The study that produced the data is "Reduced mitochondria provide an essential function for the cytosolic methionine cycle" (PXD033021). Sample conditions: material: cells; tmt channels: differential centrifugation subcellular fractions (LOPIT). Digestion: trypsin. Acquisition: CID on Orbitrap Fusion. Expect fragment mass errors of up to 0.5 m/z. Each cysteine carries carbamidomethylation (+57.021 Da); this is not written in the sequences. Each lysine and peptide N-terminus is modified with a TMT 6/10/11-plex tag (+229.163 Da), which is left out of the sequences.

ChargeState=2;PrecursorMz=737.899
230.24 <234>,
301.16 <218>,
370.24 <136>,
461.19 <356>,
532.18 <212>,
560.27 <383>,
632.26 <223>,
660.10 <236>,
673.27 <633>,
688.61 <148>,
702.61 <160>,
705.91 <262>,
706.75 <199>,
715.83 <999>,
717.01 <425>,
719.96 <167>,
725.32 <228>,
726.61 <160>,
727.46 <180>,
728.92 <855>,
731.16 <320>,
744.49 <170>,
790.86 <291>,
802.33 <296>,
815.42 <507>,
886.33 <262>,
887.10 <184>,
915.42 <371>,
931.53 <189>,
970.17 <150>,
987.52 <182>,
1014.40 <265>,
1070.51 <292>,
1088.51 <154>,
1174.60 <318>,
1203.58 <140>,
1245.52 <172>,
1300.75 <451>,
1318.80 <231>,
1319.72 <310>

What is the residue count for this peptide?
Peptide length = 12 residues.

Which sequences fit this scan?
ACVLAAATTPDR (almost certain)

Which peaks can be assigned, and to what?
660.10 y6, 731.16 y7, 802.33 y8, 915.42 y9, 1014.40 y10, 1174.60 y11, 301.16 b1, 461.19 b2, 560.27 b3, 673.27 b4, 744.49 b5, 815.42 b6, 886.33 b7, 987.52 b8, 1088.51 b9, 1300.75 b11, 370.24 y3-NH3, 1070.51 b9-H2O, 532.18 a3, 728.92 p-H2O^2+

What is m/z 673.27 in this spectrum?
Ion b4 is the peak at m/z 673.27: the first 4 residues (ACVL), charge 1+.

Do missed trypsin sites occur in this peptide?
There are none.